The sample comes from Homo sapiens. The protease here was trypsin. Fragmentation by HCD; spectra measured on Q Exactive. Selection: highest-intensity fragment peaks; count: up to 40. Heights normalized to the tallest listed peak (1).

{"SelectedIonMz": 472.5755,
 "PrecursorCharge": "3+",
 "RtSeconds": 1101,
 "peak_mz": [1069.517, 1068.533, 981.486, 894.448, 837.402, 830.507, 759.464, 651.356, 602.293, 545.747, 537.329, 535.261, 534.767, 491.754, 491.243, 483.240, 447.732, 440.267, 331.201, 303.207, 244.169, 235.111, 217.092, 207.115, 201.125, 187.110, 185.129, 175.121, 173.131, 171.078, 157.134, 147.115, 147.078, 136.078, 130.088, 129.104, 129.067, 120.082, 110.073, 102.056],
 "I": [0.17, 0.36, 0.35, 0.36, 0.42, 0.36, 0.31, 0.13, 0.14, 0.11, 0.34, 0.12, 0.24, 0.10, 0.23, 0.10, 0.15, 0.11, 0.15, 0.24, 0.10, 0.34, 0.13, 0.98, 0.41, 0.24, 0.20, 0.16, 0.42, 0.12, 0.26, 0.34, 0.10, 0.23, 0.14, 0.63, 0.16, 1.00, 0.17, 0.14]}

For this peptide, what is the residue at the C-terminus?
Lysine [K].

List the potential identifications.
ISFSSGGENPHGVK [near certain, 99%]

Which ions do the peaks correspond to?
147.115,y1+
303.207,y3+
440.267,y4+
537.329,y5+
651.356,y6+
894.448,y9+
447.732,y9++
981.486,y10+
491.243,y10++
1068.533,y11+
534.767,y11++
201.125,b2+
129.104,y1-H2O+
130.088,y1-NH3+
173.131,a2+
102.056,imm(E)
110.073,imm(H)
120.082,imm(F)